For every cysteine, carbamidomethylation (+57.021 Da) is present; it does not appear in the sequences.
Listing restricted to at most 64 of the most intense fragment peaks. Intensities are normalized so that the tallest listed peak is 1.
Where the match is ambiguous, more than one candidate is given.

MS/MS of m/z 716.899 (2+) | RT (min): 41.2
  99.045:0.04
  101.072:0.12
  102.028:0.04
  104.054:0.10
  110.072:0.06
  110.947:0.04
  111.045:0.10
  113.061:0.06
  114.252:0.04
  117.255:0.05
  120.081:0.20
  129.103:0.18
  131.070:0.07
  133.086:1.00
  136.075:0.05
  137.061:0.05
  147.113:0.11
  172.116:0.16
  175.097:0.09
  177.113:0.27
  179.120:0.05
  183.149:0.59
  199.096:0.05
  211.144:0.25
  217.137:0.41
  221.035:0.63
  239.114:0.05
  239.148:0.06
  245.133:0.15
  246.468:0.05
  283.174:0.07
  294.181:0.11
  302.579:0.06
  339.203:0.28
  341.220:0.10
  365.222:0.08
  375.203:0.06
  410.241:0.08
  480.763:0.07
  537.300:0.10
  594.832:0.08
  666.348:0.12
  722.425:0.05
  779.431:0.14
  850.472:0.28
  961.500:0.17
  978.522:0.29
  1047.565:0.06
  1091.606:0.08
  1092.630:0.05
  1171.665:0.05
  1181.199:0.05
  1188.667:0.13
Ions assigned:
147.113  y1
294.181  y2
365.222  y3
537.300  y5
666.348  y6
779.431  y7
850.472  y8
978.522  y9
1091.606  y10
1188.667  y11
594.832  y11++
245.133  b2
129.103  y1-H2O
961.500  y9-NH3
480.763  y9-H2O++
217.137  a2
339.203  internal PLQ
410.241  internal PLQA
101.072  Imm-Q
104.054  Imm-M
120.081  Imm-F
Peptide call: MLPLQALETAAFK (near certain)
Molecular formula: C66H109N15O18S | Backbone bonds with an ion: 10 of 12 | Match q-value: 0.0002 | Protein's organism: Toxoplasma gondii | Residues the ladder does not order: M1-L2, T9-A10

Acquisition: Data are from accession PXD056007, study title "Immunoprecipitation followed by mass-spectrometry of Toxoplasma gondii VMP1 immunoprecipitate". In terms of species, the sample is from Toxoplasma gondii RH. The sample: strain: RH TIR1; material: tachyzoites grown in human foreskin fibroblasts; genotype: VMP1 auxin-inducible degron, HA-tagged; treatment: no auxin (IAA); time: 48 h post-infection; extract: anti-HA immunoprecipitate. Protease: trypsin. Tandem mass spectra were obtained on Q Exactive HF by means of HCD fragmentation.